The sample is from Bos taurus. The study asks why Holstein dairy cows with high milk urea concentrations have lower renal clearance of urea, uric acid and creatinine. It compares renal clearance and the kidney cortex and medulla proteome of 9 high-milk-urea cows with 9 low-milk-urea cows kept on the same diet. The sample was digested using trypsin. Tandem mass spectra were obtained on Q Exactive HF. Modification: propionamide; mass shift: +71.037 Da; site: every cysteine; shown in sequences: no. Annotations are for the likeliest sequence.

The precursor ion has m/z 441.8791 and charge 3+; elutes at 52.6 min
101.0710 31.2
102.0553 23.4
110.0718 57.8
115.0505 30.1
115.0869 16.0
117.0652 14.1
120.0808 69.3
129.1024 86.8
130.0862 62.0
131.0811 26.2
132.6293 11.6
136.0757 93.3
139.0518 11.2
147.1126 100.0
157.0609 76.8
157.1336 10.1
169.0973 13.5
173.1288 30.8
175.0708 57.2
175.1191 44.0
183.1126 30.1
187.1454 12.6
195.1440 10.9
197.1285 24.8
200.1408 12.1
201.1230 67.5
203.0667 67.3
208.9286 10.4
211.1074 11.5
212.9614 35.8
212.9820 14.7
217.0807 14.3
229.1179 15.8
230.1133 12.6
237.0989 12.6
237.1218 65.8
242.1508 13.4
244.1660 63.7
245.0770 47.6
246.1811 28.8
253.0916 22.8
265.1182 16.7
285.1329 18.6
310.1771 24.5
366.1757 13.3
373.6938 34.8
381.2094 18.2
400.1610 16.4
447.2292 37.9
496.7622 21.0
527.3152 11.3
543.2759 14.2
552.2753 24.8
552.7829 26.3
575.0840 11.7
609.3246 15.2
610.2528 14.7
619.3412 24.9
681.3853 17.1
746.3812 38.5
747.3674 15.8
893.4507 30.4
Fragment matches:
147.1126 → y1 +K
310.1771 → y2 +Y
381.2094 → y3 +A
609.3246 → y5 +DI
746.3812 → y6 +H
373.6938 → y6 2+
893.4507 → y7 +F
447.2292 → y7 2+
496.7622 → y8 2+ +V
203.0667 → b2 +SD
129.1024 → y1-H2O
130.0862 → y1-NH3
552.2753 → y9-H2O 2+
175.0708 → a2
366.1757 → int(HDI)
400.1610 → int(FHD)
102.0553 → Imm-E
110.0718 → Imm-H
120.0808 → Imm-F
136.0757 → Imm-Y
Proposed sequence: SDEVFHDIAYK
Confidence in the match: firm
PTMs: none
Matched intensity: 47%
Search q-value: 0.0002
Source protein: Electrogenic sodium bicarbonate cotransporter 1 (SLC4A4, Q9GL77)
Residues: 349-359
Measured neutral mass: 1322.615 Da
Cleavage: one end was not made by the enzyme
Stretches of unproven order: S1-D2, D7-I8